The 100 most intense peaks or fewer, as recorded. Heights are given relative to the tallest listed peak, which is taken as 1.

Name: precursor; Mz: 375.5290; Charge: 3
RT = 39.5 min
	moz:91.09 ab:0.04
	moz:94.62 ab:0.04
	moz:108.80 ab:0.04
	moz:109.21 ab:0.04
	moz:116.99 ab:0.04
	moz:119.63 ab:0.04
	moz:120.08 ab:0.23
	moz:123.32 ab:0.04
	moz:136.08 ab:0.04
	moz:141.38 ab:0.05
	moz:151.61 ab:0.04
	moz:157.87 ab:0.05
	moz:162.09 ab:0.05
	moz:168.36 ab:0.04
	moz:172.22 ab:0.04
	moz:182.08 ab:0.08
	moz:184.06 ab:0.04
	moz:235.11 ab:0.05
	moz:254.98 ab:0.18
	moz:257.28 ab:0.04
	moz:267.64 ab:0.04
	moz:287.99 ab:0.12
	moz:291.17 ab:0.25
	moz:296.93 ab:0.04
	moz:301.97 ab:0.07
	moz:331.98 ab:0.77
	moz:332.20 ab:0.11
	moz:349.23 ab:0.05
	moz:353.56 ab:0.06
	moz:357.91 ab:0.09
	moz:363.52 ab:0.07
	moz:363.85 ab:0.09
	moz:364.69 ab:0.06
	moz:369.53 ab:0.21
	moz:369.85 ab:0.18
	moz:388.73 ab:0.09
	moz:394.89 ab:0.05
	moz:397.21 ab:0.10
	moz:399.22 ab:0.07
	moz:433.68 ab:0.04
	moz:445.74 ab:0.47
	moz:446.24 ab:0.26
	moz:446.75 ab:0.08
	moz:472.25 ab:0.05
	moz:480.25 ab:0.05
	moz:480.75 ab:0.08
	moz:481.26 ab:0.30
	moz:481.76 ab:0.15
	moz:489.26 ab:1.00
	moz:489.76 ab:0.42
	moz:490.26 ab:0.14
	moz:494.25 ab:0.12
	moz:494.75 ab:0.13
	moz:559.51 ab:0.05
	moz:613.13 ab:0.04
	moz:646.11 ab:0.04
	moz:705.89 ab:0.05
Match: FSDKLHSKY, probability 0.98
Theoretical neutral mass: 1123.5662 Da | Precursor error: -0.9 ppm | Matched intensity: 48% | Bond coverage: 5 of 8 | Protein match: Lysine-specific demethylase RSBN1L (RSBN1L, Q6PCB5) | Organism: Homo sapiens | Precursor neutral mass: 1123.565 Da
Interpreted peaks: 120.08 imm F, 136.08 imm Y, 182.08 y1, 235.11 b2, 267.64 y4 2+, 364.69 b6 2+, 369.53 precursor-H2O 3+, 369.85 precursor-NH3 3+, 397.21 y3, 445.74 y7 2+, 446.24 y7 2+ 13C, 472.25 b8 2+, 480.25 y8-H2O 2+, 480.75 y8-NH3 2+, 489.26 y8 2+, 489.76 y8 2+ 13C, 490.26 y8 2+ 13C2

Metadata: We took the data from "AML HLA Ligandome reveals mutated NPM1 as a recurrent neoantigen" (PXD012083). Organism: Homo sapiens. Conditions of this sample: material: peripheral blood mononuclear cells; clinical group: acute myeloid leukemia; extract: HLA-bound peptides (immunoprecipitation). Take into account that no protease digestion was applied to these peptides. Fragmentation: CID.